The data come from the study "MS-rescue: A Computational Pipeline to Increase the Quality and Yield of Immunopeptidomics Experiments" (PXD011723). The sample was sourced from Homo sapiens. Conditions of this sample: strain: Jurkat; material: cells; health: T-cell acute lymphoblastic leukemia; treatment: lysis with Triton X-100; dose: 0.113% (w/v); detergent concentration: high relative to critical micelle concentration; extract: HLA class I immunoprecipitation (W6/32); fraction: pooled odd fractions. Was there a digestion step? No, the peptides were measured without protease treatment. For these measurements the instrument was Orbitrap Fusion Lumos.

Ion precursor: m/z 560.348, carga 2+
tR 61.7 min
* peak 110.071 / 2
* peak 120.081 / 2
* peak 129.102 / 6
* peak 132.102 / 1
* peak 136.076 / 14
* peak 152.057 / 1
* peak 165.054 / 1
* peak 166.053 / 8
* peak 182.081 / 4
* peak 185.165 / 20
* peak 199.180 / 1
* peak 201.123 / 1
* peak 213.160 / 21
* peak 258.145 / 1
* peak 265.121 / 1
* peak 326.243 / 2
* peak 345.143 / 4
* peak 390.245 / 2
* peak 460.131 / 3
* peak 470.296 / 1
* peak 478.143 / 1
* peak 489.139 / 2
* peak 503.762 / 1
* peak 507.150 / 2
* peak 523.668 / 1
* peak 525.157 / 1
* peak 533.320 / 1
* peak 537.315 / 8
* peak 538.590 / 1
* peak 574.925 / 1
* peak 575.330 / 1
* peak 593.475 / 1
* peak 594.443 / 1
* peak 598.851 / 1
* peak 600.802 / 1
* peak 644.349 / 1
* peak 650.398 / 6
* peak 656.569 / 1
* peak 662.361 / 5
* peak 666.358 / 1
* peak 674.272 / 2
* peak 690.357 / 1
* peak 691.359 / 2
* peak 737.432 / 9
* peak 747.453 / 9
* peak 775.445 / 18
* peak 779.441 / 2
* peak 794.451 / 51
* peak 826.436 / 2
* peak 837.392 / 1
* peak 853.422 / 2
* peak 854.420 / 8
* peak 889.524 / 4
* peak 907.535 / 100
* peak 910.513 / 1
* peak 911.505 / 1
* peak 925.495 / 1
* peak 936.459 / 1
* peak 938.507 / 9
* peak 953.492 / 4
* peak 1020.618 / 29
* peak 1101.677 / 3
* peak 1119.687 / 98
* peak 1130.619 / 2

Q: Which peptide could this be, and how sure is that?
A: VLLGSLFSRK, 99%

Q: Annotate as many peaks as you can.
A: [(120.08, "immonium F"), (129.10, "y1-H2O"), (185.17, "a2"), (201.12, "internal-SL"), (213.16, "b2"), (258.15, "internal-LGS"), (326.24, "b3"), (390.25, "y3"), (470.30, "b5"), (537.32, "y4"), (650.40, "y5"), (737.43, "y6"), (794.45, "y7"), (889.52, "y8-H2O"), (907.54, "y8"), (1020.62, "y9"), (1119.69, "parent")]

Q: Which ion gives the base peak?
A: The identity of the m/z 907.535 peak is y8: the last 8 residues (LGSLFSRK), charge 1+.

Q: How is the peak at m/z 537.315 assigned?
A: The ion y4 gives the peak at m/z 537.315; it corresponds to the last 4 residues (FSRK), charge 1+.

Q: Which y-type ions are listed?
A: y3, y4, y5, y6, y7, y8 and y9.

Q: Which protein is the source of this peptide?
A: Bcl-2-like protein 1 (BCL2L1, Q07817), residues 224 to 233.